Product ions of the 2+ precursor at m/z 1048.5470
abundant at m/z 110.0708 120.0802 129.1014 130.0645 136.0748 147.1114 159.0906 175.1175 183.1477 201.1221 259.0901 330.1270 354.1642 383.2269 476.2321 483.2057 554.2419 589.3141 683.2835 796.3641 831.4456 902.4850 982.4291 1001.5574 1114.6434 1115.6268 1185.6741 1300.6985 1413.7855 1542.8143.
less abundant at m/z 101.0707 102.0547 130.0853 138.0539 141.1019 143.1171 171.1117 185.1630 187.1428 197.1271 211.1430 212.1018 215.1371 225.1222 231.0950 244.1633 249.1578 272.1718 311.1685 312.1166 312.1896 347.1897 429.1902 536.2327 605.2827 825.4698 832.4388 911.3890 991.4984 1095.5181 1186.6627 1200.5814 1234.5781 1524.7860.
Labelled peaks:
y8: 1001.56
y11: 1300.70
b5: 554.24
b4: 483.21
b6: 683.28
y7: 902.49
y1-H2O: 129.10
y10: 1185.67
y12: 1413.79
b3: 354.16
y9: 1114.64
y6: 831.45
EE internal: 259.09
b7: 796.36
b9: 982.43
y4: 476.23
y5: 589.31
EEA internal: 330.13
y1: 147.11
y13: 1542.81
a2: 197.13
Imm-E: 102.05
y3: 347.19
Imm-Q: 101.07
EEA-H2O internal: 312.12
b5-H2O: 536.23
b8: 911.39
y1-NH3: 130.09
b10: 1095.52
EE-CO internal: 231.10
VA-CO internal: 143.12
b2: 225.12
VA internal: 171.11
Assignment: (pyro)-QLEEAEIDAIVAK(gg)IEAEK
Certainty: very likely
Formula: C91H150N22O34
Error: +5.2 ppm
Matched intensity: 65%
Bonds covered: 15 of 17
Taxon: Arabidopsis thaliana
Measured neutral mass: 2095.079 Da
Residues whose order the peaks leave open: Q1-L2, A16-E17

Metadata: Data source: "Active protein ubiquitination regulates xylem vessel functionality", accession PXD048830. The sample analysed here came from Arabidopsis thaliana. The enzyme used for digestion was trypsin. MS2 spectra: HCD, acquired on Q Exactive Plus.